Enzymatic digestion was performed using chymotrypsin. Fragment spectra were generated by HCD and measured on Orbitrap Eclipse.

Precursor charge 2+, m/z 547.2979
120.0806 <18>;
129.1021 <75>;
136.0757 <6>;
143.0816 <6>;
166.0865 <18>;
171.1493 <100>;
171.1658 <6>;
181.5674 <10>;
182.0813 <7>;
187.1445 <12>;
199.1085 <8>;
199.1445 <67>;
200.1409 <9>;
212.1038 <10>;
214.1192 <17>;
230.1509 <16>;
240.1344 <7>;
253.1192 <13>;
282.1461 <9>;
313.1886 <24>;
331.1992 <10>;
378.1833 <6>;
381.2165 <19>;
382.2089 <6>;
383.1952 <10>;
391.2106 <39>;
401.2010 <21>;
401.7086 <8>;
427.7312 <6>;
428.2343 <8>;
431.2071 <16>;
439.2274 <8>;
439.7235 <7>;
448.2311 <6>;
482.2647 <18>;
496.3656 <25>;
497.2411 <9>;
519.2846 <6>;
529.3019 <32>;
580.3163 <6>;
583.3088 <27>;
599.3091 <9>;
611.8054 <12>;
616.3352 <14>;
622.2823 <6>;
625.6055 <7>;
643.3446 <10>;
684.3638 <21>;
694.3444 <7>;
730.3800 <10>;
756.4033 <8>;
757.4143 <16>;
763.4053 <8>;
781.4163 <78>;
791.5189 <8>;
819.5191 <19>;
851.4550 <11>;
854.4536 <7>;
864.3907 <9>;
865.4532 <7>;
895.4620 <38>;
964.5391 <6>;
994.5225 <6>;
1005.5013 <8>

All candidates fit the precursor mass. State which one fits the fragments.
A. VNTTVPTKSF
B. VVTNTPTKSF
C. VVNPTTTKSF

VVNPTTTKSF, option C. The counts of b and y ions that match are 6 for A, 8 for B and 13 for C.

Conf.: 99%
Labelled peaks: imm(F) = 120.0806, y1 = 166.0865, a2 = 171.1493, internal PT = 199.1085, b2 = 199.1445, internal NP = 212.1038, internal VN = 214.1192, internal TK = 230.1509, y2 = 253.1192, b3 = 313.1886, internal TTK = 331.1992, y3 = 381.2165, y7-H2O^2 = 382.2089, y7^2 = 391.2106, y8-H2O^2 = 439.2274, y8-NH3^2 = 439.7235, y8^2 = 448.2311, y4 = 482.2647, internal PTTTK = 529.3019, y5 = 583.3088, internal PTTTKS = 616.3352, y6 = 684.3638, y7-H2O = 763.4053, y7 = 781.4163, y8 = 895.4620, y9 = 994.5225